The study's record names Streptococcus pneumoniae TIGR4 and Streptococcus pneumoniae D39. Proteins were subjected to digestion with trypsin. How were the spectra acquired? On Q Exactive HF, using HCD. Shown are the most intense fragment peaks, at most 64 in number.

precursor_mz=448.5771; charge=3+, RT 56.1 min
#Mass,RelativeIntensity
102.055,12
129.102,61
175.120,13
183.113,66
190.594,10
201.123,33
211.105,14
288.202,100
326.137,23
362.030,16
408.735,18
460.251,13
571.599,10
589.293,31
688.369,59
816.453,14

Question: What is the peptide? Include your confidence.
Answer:
1) EVDAIKVEGDLR (secure, 99%)

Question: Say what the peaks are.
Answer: a1 = 102.055; y1 = 175.120; a2 = 201.123; b2-H2O = 211.105; y2 = 288.202; b3-H2O = 326.137; y7(2+) = 408.735; y4 = 460.251; y5 = 589.293; y6 = 688.369; y7 = 816.453